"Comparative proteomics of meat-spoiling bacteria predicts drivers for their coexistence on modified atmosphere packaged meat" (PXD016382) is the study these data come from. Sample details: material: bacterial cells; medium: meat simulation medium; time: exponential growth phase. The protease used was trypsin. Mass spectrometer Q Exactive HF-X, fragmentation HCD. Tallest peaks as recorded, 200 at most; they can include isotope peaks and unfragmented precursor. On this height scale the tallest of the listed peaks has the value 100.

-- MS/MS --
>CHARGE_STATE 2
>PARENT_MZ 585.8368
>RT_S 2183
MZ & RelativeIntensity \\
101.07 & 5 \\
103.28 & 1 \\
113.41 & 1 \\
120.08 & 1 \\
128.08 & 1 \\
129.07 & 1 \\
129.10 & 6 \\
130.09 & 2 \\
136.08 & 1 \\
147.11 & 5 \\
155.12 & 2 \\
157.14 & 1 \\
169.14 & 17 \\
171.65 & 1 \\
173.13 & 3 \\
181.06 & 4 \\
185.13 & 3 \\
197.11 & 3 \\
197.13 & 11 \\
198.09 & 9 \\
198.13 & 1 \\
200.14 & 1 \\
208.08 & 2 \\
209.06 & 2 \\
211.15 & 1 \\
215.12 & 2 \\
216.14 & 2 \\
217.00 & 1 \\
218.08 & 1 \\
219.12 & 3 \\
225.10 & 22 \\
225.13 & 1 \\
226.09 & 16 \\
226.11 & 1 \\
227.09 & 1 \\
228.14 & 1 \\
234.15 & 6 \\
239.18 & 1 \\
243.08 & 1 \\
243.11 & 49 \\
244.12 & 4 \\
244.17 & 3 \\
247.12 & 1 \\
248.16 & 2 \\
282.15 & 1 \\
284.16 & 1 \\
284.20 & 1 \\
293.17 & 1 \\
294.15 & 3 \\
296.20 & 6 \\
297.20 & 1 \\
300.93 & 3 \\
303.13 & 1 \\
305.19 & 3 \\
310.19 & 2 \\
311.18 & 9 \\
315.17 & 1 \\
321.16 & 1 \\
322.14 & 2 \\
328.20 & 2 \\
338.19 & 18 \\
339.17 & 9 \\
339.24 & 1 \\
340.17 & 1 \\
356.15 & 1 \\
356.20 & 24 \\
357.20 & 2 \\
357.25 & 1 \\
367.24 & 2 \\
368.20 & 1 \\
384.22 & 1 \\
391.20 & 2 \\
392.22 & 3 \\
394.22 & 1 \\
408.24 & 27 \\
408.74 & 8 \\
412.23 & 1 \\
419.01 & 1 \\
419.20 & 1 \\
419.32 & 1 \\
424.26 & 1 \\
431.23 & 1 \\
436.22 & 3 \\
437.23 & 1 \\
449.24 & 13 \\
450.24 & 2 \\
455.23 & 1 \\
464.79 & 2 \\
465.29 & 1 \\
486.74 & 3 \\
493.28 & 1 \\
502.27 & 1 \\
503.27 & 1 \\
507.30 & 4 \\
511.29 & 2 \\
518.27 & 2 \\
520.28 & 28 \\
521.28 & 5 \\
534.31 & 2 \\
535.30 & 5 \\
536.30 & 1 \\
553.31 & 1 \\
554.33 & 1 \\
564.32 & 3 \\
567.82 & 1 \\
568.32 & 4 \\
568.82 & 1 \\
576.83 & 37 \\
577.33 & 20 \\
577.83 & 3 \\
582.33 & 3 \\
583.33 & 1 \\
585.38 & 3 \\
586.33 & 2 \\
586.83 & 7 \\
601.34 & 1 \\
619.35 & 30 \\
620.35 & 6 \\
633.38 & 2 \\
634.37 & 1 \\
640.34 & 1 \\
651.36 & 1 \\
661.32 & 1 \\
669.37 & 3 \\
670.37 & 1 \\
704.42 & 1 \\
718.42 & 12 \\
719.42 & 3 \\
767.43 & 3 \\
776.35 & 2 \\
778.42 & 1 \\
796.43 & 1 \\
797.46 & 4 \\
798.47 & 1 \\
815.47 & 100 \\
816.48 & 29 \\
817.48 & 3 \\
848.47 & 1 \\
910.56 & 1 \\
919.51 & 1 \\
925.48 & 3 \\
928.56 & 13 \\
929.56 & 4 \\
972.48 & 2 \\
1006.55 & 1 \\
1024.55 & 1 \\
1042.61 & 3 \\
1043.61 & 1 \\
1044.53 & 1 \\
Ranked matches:
1. QNLPVVAGSASK (very strong)
Molecular formula: C50H87N15O17
Calculated mass: 1169.6404 Da
Error: +15.9 ppm
Share of listed intensity explained: 81%
Bonds covered: 11 of 11
Protein match: Transketolase (tkt, A0A1D2K664)
Observed mass: 1169.659 Da
Ion assignments: 101.07 = a1 | 129.07 = internal AG | 129.10 = y1-18 | 130.09 = y1-17 | 147.11 = y1 | 169.14 = internal PV-28 | 197.13 = internal PV | 198.13 = internal PV 13C | 200.14 = internal NL-28 | 211.15 = internal LP | 215.12 = a2 | 216.14 = y2-18 | 225.10 = b2-18 | 226.09 = b2-17 | 226.11 = b2-18 13C | 227.09 = b2-17 13C | 228.14 = internal NL | 234.15 = y2 | 243.11 = b2 | 244.12 = b2 13C | 296.20 = internal PVV | 297.20 = internal PVV 13C | 303.13 = internal GSAS | 305.19 = y3 | 315.17 = internal VAGS | 328.20 = a3 | 338.19 = b3-18 | 339.17 = b3-17 | 340.17 = b3-17 13C | 356.20 = b3 | 357.20 = b3 13C | 367.24 = internal PVVA | 392.22 = y4 | 408.24 = y9^2 | 408.74 = y9^2 13C | 424.26 = internal NLPV | 431.23 = y5-18 | 436.22 = b4-17 | 437.23 = b4-17 13C | 449.24 = y5 | 464.79 = y10^2 | 465.29 = y10^2 13C | 502.27 = y6-18 | 511.29 = internal PVVAGS | 520.28 = y6 | 521.28 = y6 13C | 534.31 = b5-18 | 535.30 = b5-17 | 536.30 = b5-17 13C | 576.83 = precursor-18^2 | 577.33 = precursor-18^2 13C | 577.83 = precursor-18^2 13C2 | 601.34 = y7-18 | 619.35 = y7 | 620.35 = y7 13C | 633.38 = b6-18 | 634.37 = b6-17 | 704.42 = b7-18 | 718.42 = y8 | 719.42 = y8 13C | 797.46 = y9-18 | 798.47 = y9-18 13C | 815.47 = y9 | 816.48 = y9 13C | 817.48 = y9 13C2 | 848.47 = b9-18 | 910.56 = y10-18 | 919.51 = b10-18 | 928.56 = y10 | 929.56 = y10 13C | 1006.55 = b11-18 | 1024.55 = b11 | 1042.61 = y11 | 1043.61 = y11 13C